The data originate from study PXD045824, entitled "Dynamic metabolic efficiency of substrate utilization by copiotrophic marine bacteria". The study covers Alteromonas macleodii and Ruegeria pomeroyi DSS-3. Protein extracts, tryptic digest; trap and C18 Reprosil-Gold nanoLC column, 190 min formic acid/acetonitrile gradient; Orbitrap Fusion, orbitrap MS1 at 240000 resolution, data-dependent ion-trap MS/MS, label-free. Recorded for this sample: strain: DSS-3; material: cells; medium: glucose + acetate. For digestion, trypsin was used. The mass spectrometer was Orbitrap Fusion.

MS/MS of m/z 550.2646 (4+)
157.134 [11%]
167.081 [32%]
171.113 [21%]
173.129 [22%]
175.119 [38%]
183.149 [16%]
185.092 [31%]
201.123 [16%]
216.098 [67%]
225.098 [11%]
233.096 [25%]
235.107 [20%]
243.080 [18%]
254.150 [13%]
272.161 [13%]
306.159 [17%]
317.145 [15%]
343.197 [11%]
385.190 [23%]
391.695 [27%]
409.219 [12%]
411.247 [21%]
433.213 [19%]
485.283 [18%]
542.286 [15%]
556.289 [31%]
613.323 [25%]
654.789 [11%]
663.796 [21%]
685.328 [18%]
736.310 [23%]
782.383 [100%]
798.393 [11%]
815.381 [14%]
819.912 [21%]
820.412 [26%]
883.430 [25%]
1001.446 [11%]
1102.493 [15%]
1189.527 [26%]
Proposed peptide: EMGIATVAVHSTADSDAMHVR
Est. probability: 99%
Runners-up: none
Mods: none; Monoisotopic mass: 2197.0256 Da; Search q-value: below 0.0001; Protein: Biotin carboxylase (accC, Q5LUP3); Position in protein: 23-43; Protein's organism: Ruegeria pomeroyi; Stretches of unproven order: E1-V9, A13-D14, S15-D16, H19-V20
Assignments:
175.119,y1
233.096,a2
243.080,b2-H2O
254.150,internal ATV-H2O
272.161,internal ATV
343.197,internal GIAT
411.247,y3
542.286,y4
613.323,y5
654.789,y12-H2O++
663.796,y12++
815.381,y7
1001.446,y9
1102.493,y10
1189.527,y11
Probably mixed in: TNTPEFSFR [z=2] - b2 216.098, b3 317.145, y3 409.219, y4 556.289, y5 685.328, y6 782.383, y7 883.430